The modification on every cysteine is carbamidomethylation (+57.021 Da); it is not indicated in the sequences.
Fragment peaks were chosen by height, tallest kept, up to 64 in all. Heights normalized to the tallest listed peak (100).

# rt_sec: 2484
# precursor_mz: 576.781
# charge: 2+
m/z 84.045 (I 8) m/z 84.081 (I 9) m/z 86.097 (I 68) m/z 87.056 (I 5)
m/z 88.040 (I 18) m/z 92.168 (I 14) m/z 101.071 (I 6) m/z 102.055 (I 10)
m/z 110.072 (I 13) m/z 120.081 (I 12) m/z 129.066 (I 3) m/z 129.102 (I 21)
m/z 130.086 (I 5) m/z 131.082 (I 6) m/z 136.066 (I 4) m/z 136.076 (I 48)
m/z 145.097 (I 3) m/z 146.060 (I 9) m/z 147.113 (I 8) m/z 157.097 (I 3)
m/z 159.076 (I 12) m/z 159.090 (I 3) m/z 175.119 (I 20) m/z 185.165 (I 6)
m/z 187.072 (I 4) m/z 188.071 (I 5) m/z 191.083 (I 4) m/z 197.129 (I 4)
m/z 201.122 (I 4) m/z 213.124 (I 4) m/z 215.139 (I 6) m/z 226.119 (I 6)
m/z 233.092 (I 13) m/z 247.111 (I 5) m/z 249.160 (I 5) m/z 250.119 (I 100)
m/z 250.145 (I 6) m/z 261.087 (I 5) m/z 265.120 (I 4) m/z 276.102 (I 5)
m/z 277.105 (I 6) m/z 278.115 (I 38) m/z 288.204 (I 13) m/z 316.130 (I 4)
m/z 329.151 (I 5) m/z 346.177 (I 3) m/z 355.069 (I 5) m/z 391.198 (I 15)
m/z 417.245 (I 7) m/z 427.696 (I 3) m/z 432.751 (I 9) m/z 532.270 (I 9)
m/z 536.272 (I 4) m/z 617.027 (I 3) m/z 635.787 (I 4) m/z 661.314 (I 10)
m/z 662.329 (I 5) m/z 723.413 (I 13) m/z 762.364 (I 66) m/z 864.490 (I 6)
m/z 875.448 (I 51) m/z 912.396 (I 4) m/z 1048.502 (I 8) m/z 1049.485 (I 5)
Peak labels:
- 84.045: imm E-H2O
- 86.097: imm L/I
- 87.056: a1+
- 88.040: imm D
- 102.055: imm E
- 136.076: imm Y
- 175.119: y1+
- 197.129: internal-IT-H2O
- 215.139: internal-IT
- 250.119: a2+
- 261.087: b2-NH3+
- 278.115: b2+
- 288.204: y2+
- 391.198: b3+
- 417.245: y3+
- 532.270: y4+
- 661.314: y5+
- 762.364: y6+
- 875.448: y7+
Peptide: NYITEDELR, 0.99
Chemical formula: C49H77N13O19
Calculated monoisotopic mass: 1151.5459 Da
Explained intensity: 63%
Cleavages seen: 7 of 8
From protein: Alpha-actinin-1 (Actn1, Q7TPR4)
Taxon: Mus musculus
Order taken from the database: N1-Y2

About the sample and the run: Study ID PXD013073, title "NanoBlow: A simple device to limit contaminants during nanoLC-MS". Organism of origin: Mus musculus. The sample: material: brain tryptic digest; dose: 100 ng peptide injected. Digestion enzyme: trypsin. Fragmentation was carried out by HCD, with Q Exactive as the instrument.